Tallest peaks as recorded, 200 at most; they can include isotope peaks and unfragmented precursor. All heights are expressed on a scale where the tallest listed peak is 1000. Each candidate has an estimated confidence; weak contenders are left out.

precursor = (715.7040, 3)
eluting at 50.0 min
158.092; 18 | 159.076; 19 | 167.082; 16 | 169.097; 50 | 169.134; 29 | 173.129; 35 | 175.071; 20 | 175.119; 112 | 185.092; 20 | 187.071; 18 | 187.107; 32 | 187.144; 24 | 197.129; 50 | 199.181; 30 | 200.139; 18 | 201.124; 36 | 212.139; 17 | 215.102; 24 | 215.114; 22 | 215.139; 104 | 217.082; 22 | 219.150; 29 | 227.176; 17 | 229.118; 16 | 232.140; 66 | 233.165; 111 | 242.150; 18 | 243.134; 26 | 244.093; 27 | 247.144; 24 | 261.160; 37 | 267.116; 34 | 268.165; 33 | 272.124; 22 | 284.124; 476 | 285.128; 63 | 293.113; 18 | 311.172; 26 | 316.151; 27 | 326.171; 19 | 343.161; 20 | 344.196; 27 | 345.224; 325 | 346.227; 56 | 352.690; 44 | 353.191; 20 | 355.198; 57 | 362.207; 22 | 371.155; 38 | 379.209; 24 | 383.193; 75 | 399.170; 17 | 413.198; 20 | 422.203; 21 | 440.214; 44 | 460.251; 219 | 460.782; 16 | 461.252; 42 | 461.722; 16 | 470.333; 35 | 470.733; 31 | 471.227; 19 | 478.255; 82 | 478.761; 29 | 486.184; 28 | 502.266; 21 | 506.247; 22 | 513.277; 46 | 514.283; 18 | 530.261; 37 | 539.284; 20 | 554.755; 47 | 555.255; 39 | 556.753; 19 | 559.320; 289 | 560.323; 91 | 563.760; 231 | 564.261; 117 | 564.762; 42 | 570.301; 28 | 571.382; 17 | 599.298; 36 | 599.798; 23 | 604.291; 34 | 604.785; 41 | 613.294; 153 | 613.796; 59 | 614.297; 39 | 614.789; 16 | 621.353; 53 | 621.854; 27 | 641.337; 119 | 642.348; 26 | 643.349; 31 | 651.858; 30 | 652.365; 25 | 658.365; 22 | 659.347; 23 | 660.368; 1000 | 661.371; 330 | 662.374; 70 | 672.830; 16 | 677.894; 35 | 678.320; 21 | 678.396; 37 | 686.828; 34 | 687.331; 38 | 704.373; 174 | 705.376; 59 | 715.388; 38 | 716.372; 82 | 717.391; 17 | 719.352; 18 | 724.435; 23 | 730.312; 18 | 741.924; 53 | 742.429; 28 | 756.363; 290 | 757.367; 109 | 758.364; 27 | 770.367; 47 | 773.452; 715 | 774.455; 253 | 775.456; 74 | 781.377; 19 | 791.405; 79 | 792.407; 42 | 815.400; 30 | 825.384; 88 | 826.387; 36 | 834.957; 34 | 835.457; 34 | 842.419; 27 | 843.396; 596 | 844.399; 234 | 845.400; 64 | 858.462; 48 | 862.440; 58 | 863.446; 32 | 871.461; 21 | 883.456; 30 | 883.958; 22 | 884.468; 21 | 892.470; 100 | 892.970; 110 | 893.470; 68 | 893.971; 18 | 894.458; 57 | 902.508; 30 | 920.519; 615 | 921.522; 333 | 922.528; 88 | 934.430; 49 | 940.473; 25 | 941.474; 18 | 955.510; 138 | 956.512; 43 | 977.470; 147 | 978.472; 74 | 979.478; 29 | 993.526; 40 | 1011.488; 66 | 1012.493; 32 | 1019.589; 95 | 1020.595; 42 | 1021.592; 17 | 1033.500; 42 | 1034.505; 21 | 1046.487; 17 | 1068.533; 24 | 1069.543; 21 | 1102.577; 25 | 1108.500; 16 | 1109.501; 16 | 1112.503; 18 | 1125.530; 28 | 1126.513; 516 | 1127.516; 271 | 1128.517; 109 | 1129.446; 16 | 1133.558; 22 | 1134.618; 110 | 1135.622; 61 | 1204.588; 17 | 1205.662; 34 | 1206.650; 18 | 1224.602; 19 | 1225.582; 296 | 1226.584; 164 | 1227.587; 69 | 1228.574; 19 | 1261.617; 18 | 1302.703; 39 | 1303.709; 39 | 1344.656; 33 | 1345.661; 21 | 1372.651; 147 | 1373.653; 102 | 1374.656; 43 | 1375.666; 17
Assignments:
ion	m/z
y1-NH3	158.092
int EG-CO	159.076
int SP-H2O	167.082
int PA	169.097
int TV-CO	173.129
y1	175.119
int SP	185.092
int EG	187.071
int DV-CO	187.107
int IT-CO	187.144
int IT-H2O	197.129
int TV	201.124
int DV	215.102
y2-NH3	215.114
int IT	215.139
int VF-CO	219.150
int DI	229.118
y2	232.140
int FI-CO	233.165
int NE	244.093
int VF	247.144
int FI	261.160
int PAD	284.124
int PAD iso1	285.128
int TVD	316.151
int FIT-H2O	344.196
y3	345.224
y3 iso1	346.227
int FIT	362.207
int AN(deam)SP	371.155
int PADV	383.193
b8-H2O²⁺	413.198
b8²⁺	422.203
y4	460.251
y4 iso1	461.252
b9-H2O²⁺	461.722
b9²⁺	470.733
b10²⁺	506.247
b4	513.277
b4 iso1	514.283
int PADVF	530.261
b11-H2O²⁺	554.755
b11-H2O²⁺ iso1	555.255
y5	559.320
y5 iso1	560.323
b11²⁺	563.760
b11²⁺ iso1	564.261
b11²⁺ iso2	564.762
b5	570.301
b12-H2O²⁺	604.291
b12-NH3²⁺	604.785
b12²⁺	613.294
b12²⁺ iso1	613.796
b12²⁺ iso2	614.297
b6	641.337
int PADVFI	643.349
y12²⁺	651.858
y12²⁺ iso1	652.365
y6	660.368
y6 iso1	661.371
y6 iso2	662.374
b13-NH3²⁺	678.320
b13²⁺	686.828
b13²⁺ iso1	687.331
b7	756.363
b7 iso1	757.367
b7 iso2	758.364
y7	773.452
y7 iso1	774.455
y7 iso2	775.456
a8	815.400
b8-H2O	825.384
b8-H2O iso1	826.387
b8	843.396
b8 iso1	844.399
b8 iso2	845.400
y8-H2O	902.508
y8	920.519
y8 iso1	921.522
y8 iso2	922.528
b10	1011.488
b10 iso1	1012.493
y9	1019.589
y9 iso1	1020.595
y9 iso2	1021.592
b11-H2O	1108.500
b11-H2O iso1	1109.501
b11	1126.513
b11 iso1	1127.516
b11 iso2	1128.517
y10	1134.618
y10 iso1	1135.622
y11	1205.662
b12	1225.582
b12 iso1	1226.584
b12 iso2	1227.587
y12	1302.703
y12 iso1	1303.709
a13	1344.656
a13 iso1	1345.661
b13	1372.651
b13 iso1	1373.653
b13 iso2	1374.656
b13 iso3	1375.666
Peptide call: IRNEGAN(deam)SPADVFITVDIGR - 0.99
Chemical formula: C92H149N27O32
Calculated mass: 2144.0862 Da
Mass error: +1.9 ppm
Share of listed intensity explained: 77%
Order taken from the database: I1-E4

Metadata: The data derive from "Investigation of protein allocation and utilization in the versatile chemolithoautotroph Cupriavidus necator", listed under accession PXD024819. Taxonomy: Cupriavidus necator H16. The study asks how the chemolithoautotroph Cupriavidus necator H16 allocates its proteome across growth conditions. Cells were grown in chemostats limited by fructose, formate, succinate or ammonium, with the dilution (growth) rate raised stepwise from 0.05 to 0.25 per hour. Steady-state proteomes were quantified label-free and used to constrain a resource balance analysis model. Experimental condition: strain: H16 (DSM 428); genome: GCA_000009285.2; material: whole cells; setting: chemostat steady state; medium: minimal medium, ammonium limitation (fructose carbon source); dilution rate: 0.20 per hour. Digest: trypsin. Run on Q Exactive HF, fragmented with HCD.